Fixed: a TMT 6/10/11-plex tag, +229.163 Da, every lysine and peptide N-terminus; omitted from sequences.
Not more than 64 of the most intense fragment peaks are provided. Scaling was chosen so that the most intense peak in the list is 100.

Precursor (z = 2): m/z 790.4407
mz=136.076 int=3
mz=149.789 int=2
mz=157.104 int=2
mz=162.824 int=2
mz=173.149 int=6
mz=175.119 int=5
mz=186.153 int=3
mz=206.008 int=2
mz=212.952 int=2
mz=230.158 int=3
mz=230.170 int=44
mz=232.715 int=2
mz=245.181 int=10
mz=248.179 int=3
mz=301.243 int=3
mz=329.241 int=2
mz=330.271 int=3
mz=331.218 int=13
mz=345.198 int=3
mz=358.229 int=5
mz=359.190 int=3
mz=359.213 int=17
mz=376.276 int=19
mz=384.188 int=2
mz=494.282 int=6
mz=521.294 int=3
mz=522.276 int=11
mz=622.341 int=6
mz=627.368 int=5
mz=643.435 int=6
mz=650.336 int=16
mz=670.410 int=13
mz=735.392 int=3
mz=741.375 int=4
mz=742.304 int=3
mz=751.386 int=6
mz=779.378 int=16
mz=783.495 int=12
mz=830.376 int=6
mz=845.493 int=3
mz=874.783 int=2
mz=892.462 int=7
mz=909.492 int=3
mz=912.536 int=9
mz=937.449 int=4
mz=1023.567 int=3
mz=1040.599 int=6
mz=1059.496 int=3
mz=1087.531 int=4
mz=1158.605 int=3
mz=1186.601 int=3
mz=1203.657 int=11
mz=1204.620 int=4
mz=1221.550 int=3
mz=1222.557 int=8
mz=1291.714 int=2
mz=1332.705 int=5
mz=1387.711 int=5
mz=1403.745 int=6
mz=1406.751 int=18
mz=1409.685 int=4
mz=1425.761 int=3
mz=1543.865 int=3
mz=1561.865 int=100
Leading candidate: QYVDSDGPLK
Match probability: 90%
Elemental formula: C65[13C]8H116N14[15N]2O22; Calculated monoisotopic mass: 1578.8659 Da; Cleavages seen: 5 of 9; Order not shown by the fragments: V3-D4, S5-D6, G7-L9
Ion assignments: immonium Y = 136.076 | whole tag = 230.170 | b1+ = 358.229 | y1+ = 376.276 | b2+ = 521.294 | y4+ = 643.435 | b4+ = 735.392 | y6+ = 845.493 | b6+ = 937.449 | b9-H2O+ = 1186.601 | b9+ = 1204.620

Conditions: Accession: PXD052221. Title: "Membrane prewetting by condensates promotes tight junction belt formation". Organism of origin: Canis lupus familiaris. Conditions of this sample: strain: MDCK-II. The peptides result from digestion with trypsin. Acquisition instrument: Orbitrap Fusion Lumos.